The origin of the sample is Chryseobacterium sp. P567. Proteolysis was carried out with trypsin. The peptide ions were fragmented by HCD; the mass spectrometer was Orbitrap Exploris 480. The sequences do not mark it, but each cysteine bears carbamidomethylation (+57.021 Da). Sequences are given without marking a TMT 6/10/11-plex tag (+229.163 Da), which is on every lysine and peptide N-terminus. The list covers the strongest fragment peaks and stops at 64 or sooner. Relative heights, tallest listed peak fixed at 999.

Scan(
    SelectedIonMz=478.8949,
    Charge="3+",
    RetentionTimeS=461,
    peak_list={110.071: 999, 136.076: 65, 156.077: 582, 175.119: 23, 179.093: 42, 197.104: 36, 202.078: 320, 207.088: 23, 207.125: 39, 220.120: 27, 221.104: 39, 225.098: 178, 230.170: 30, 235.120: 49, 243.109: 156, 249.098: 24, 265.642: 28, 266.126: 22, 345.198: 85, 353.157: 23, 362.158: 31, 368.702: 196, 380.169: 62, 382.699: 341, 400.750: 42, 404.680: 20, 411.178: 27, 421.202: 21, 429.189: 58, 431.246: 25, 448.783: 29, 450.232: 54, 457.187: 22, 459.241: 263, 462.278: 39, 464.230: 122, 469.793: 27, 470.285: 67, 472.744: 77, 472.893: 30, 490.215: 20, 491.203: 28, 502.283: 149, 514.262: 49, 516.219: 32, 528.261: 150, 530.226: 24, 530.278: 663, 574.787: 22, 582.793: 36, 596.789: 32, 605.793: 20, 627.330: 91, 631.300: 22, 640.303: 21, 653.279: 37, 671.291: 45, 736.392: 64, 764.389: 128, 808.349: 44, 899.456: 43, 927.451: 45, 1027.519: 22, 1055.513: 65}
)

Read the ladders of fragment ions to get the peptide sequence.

The neutral mass of the precursor (m/z 478.8949, 3+) is 1433.663 Da.

Stepping through the y ions from the C-terminus, beginning from water plus a proton (19.018):
y1 156.077: +137.059 = H
y2 243.109: +87.032 = S
y3 380.169: +137.060 = H
y5 671.291: +291.122 = a mass that would fit Q + Y
y6 808.349: +137.058 = H
Step from the last y ion to MH+: 626.32 = an unresolved gap

b series, read from the N-terminus, beginning at a proton (1.007):
b1 345.198: +344.191 = D with the terminal +229.16
b2 459.241: +114.043 = N
b3 530.278: +71.037 = A
b4 627.330: +97.052 = P
b5 764.389: +137.059 = H
b6 927.451: +163.062 = Y
b7 1055.513: +128.062 = Q
The last b ion falls 361.15 short of MH+ minus water, which corresponds to an unresolved gap

The peptide DNAPHYQHSH is the match, with a theoretical mass of 1433.664 Da.

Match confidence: 99%
Fragment matches: 156.077 = y1, 243.109 = y2, 380.169 = y3, 671.291 = y5, 808.349 = y6, 404.680 = y6++, 345.198 = b1, 459.241 = b2, 530.278 = b3, 627.330 = b4, 764.389 = b5, 382.699 = b5++, 927.451 = b6, 464.230 = b6++, 1055.513 = b7, 528.261 = b7++, 596.789 = b8++, 640.303 = b9++, 225.098 = y2-H2O, 362.158 = y3-H2O, 490.215 = y4-H2O, 491.203 = y4-NH3, 653.279 = y5-H2O, 631.300 = b9-H2O++, 431.246 = a2, 502.283 = a3, 736.392 = a5, 899.456 = a6, 1027.519 = a7, 472.893 = precursor-H2O+++, 207.125 = int(PH-CO), 235.120 = int(PH), 266.126 = int(QH), 353.157 = int(QHS), 429.189 = int(HYQ), 516.219 = int(YQHS), 110.071 = imm(H), 136.076 = imm(Y), 230.170 = whole tag